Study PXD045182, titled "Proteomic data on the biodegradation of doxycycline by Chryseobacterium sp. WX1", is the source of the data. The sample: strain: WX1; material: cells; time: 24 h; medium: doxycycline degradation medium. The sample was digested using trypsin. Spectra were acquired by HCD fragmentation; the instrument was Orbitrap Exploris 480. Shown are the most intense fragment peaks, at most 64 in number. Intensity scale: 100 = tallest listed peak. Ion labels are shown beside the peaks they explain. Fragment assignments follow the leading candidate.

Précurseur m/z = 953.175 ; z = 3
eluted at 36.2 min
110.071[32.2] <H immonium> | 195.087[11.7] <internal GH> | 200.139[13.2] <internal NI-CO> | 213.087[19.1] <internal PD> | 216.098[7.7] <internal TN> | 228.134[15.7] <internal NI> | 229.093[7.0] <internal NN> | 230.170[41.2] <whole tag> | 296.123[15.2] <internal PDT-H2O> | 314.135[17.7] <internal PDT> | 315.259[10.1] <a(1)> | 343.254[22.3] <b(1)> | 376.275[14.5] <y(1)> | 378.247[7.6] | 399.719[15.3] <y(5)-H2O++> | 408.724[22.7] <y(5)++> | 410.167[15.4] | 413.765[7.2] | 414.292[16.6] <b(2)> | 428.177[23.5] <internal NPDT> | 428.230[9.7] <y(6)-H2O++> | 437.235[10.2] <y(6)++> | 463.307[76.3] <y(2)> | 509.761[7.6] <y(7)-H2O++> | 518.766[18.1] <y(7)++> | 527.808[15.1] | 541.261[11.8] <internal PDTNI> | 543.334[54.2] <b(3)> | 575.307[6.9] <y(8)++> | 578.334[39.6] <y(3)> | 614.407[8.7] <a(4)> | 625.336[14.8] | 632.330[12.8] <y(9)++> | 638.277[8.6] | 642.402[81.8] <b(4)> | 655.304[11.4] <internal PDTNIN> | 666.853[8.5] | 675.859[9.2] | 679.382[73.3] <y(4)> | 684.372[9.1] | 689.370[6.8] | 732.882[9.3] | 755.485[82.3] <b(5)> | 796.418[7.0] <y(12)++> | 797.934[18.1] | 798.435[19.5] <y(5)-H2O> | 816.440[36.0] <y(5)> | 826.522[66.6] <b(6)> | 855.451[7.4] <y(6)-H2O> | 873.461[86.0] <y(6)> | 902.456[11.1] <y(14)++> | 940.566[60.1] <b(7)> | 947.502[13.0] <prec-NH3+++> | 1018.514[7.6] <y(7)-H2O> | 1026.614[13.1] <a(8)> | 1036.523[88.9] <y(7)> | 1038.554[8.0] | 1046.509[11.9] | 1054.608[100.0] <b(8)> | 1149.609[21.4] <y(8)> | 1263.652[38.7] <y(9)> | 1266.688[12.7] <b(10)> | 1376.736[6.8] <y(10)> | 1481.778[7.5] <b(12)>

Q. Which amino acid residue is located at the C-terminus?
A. K = lysine.

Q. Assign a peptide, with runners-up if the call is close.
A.
1. [TMT6plex]-LAEVLANNPDTNINIYGHTDSK[TMT6plex], confident

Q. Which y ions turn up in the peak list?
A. y1, y2, y3, y4, y5, y6, y7, y8, y9, y10, y12 and y14.